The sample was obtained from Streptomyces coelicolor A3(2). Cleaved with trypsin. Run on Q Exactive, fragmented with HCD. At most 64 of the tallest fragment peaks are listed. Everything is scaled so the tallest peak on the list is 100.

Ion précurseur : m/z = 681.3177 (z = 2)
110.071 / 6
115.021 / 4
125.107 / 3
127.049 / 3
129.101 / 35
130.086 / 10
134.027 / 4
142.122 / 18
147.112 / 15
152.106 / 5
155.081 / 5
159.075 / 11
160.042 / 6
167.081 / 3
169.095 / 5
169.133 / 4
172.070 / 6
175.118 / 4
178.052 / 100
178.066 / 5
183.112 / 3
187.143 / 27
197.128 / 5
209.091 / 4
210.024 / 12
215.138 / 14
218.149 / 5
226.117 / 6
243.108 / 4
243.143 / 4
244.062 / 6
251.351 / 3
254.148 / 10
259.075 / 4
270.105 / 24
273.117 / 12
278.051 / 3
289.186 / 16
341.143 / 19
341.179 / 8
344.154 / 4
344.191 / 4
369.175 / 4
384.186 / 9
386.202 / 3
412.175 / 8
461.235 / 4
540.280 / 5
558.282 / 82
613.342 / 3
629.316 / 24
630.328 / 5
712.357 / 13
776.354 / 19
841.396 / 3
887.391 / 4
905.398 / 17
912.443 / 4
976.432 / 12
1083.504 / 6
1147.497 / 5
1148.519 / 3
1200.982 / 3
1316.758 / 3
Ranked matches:
1) LTGNAEM[Oxidation]APGDAAK [high, 99%]
PTMs: oxidation on M7 | Precursor mass error: -6.2 ppm | Bonds covered: 10 of 13 | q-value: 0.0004 | Protein match: Large ribosomal subunit protein bL35 (rpmI, O88059) | Protein positions: 44-57 | Taxon: Streptomyces coelicolor | Residues whose order the peaks leave open: L1-T2, G3-N4, G10-D11
Assigned peaks:
y6 558.282
y1-18 129.101
a2 187.143
int PGD 270.105
y7 629.316
int APGD 341.143
y8 776.354
y9 905.398
y3 289.186
y1 147.112
b2 215.138
y8-64 712.357
int TGN 273.117
y10 976.432
int TG 159.075
b3-18 254.148
y1-17 130.086
int APG 226.117
y12-64 1083.504
int GN 172.070
y2 218.149
b2-18 197.128
int PG 155.081
y12 1147.497
y6-18 540.280
int AP 169.095
int TGNA 344.154
y10-64 912.443
b4-17 369.175
int GNA 243.108
y5 461.235
y9-18 887.391
y9-64 841.396
b4 386.202